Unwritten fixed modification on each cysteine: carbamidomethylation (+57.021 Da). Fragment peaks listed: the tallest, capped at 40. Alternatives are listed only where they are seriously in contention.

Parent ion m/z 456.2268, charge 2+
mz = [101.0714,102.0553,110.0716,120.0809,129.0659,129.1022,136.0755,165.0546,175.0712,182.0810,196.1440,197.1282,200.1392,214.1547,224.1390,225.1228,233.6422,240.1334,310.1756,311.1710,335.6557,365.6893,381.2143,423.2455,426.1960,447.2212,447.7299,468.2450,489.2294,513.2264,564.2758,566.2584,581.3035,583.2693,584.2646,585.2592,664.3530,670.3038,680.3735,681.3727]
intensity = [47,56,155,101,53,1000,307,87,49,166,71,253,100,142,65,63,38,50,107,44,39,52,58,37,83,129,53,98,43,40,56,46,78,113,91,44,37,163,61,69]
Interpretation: QLSDSAKY, 0.99
Modifications: none; Molecular formula: C39H62N10O15; Error: -0.6 ppm; Cleavages seen: 6 of 7; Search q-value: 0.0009; Residues whose order the peaks leave open: Q1-L2
Fragment ions:
101.0714 → a1
136.0755 → Y immonium
182.0810 → y1
200.1392 → AK internal
214.1547 → a2
224.1390 → b2-H2O
225.1228 → b2-NH3
310.1756 → y2
311.1710 → b3-H2O
335.6557 → y6²⁺
365.6893 → b7²⁺
381.2143 → y3
426.1960 → b4-H2O
447.2212 → p-H2O²⁺
468.2450 → y4
513.2264 → b5-H2O
583.2693 → y5
584.2646 → b6-H2O
670.3038 → y6

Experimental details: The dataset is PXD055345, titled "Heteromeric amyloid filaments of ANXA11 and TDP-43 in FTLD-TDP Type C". Species of origin: Homo sapiens. The sample was digested using chymotrypsin. Acquired on Q Exactive Plus with HCD.